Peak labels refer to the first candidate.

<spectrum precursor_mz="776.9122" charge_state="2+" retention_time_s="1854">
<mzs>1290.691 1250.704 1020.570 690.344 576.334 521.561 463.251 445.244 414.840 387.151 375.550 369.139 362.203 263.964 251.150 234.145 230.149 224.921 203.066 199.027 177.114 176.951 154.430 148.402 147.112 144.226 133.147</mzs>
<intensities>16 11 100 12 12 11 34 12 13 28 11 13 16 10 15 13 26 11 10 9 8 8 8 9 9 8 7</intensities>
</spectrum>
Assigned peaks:
| m/z | ion |
|---|---|
| 147.112 | y1+ |
| 234.145 | y2+ |
| 362.203 | y4+ |
| 463.251 | y5+ |
| 576.334 | y6+ |
| 1020.570 | y10+ |
| 203.066 | b2+ |
| 445.244 | y5-H2O+ |
| 387.151 | b4-H2O+ |
| 230.149 | int(TK) |
Proposed sequence: SDTTKPYALITGASK (prob. 99%)
Monoisotopic mass: 1551.8144 Da
Precursor error: -3.0 ppm
Explained intensity: 59%
Cleavages seen: 7 of 14
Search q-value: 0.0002

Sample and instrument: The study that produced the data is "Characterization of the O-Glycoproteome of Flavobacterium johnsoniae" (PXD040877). Sample origin: Flavobacterium johnsoniae UW101. Conditions of this sample: strain: UW101; extract: SDS-PAGE gel bands, trypsin digest. Digestion enzyme: trypsin. Instrument for these spectra: Orbitrap Fusion Lumos.